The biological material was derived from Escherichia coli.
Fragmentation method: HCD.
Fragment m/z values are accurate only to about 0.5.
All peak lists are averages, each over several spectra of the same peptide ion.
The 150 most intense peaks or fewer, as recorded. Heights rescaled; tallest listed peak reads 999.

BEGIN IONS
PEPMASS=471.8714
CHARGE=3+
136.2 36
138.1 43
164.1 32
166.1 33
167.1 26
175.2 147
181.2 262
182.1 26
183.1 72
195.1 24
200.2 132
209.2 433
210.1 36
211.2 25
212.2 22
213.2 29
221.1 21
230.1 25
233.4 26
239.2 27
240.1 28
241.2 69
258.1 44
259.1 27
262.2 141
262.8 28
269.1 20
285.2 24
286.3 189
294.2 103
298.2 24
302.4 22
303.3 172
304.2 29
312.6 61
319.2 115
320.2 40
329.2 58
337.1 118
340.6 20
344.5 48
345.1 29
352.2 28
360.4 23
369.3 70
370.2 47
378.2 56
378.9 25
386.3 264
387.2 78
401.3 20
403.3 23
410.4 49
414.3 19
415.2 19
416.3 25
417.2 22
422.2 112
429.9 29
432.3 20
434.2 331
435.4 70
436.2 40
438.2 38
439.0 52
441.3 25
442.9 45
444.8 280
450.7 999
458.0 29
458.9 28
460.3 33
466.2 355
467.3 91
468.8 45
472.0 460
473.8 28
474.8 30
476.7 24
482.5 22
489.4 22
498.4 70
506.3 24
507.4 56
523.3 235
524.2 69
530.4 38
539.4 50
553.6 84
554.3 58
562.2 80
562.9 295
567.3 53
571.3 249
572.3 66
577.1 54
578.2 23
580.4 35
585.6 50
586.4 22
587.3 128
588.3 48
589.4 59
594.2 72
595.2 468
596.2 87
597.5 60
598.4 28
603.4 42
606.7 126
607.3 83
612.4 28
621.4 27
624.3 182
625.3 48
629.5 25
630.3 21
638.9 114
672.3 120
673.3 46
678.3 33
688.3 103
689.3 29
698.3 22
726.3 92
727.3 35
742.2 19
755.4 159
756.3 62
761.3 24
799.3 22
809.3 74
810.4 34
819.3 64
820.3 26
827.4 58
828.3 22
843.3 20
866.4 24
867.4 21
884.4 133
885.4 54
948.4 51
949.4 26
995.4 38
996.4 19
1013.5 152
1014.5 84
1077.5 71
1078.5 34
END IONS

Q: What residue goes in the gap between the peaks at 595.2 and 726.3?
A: The difference is 131.1, which corresponds to methionine (M), residue mass 131.0.

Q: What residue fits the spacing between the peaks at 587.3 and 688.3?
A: A gap of 101.0 fits threonine (T), residue mass 101.0.

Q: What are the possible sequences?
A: HAQEEMTHM[Oxidation]QR
Confidence in the match: 90%
Also possible: HAQEEM[Oxidation]THMQR (confidence 5%)
Too few site-determining ions to place the modification firmly.

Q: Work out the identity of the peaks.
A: y1 175.2; a2 181.2; b2 209.2; y4++ 294.2; y2 303.3; b3-H2O 319.2; b3 337.1; y3-H2O 432.3; y4 587.3; y4 isotope 588.3; b5 595.2; b5 isotope 596.2; y10++ 638.9; y5 688.3; y5 isotope 689.3; b6 726.3; b6 isotope 727.3; y6 819.3; y6 isotope 820.3; b7 827.4; b7 isotope 828.3; y7 948.4; y7 isotope 949.4; y8 1077.5; y8 isotope 1078.5

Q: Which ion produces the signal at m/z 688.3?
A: m/z 688.3 corresponds to y5, i.e. the last 5 residues (THMQR), charge 1+.

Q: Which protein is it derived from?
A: Bacterial non-heme ferritin (ftnA, P0A998), residues 46 to 56.

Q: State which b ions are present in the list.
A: b2, b3, b5, b6 and b7.